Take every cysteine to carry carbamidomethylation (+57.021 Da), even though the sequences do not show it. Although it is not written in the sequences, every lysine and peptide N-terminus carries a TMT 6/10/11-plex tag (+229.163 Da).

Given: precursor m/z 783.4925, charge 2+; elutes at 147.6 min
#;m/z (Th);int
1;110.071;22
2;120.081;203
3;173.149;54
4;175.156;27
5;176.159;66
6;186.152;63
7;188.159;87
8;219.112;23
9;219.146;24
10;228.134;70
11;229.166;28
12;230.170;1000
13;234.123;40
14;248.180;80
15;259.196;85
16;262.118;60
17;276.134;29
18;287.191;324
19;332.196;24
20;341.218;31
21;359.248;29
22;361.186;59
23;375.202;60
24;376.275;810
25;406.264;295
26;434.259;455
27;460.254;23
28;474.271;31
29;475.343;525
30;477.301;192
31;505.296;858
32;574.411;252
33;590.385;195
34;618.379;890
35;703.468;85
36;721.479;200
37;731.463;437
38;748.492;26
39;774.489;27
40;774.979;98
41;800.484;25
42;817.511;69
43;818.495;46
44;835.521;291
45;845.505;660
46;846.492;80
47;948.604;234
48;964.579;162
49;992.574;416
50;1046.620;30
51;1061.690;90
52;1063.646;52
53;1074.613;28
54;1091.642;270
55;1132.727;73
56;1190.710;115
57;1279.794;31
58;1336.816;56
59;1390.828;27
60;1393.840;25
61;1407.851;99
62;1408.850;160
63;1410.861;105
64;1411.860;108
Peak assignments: {"376.275": "y1 +K", "475.343": "y2 +V", "574.411": "y3 +V", "721.479": "y4 +F", "835.521": "y5 +N", "948.604": "y6 +L", "1061.690": "y7 +L", "1132.727": "y8 +A", "1279.794": "y9 +F", "287.191": "b1 +G", "434.259": "b2 +F", "505.296": "b3 +A", "618.379": "b4 +L", "731.463": "b5 +L", "845.505": "b6 +N", "992.574": "b7 +F", "1091.642": "b8 +V", "1190.710": "b9 +V", "359.248": "y1-NH3", "703.468": "y4-H2O", "818.495": "y5-NH3", "1074.613": "b8-NH3", "259.196": "a1", "406.264": "a2", "477.301": "a3", "590.385": "a4", "817.511": "a6", "964.579": "a7", "1063.646": "a8", "774.489": "precursor-H2O²⁺", "774.979": "precursor-NH3²⁺", "219.112": "internal-FA", "228.134": "internal-LN", "234.123": "internal-NF-CO", "262.118": "internal-NF", "332.196": "internal-FAL", "341.218": "internal-LLN", "361.186": "internal-NFV", "375.202": "internal-LNF", "460.254": "internal-NFVV", "474.271": "internal-LNFV", "120.081": "immonium F", "230.170": "whole tag"}
Sequence: GFALLNFVVK (0.99)
Elemental formula: C71[13C]8H126N14[15N]2O16; Calculated mass: 1564.9747 Da; Precursor mass error: -2.7 ppm; Bonds covered: 9 of 9; Protein match: Procollagen-lysine,2-oxoglutarate 5-dioxygenase 2 (Plod2, Q9R0B9); Position in protein: 645-654; Taxon: Mus musculus

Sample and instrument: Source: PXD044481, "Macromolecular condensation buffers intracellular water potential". The sample originates from Mus musculus. The sample: material: primary lung fibroblasts; tmt channels: control, hypoosmotic, hyperosmotic, low temperature, high temperature (duplicates) mixed in one run. Proteins were cut into peptides with trypsin. Spectra from Q Exactive, fragmentation method HCD.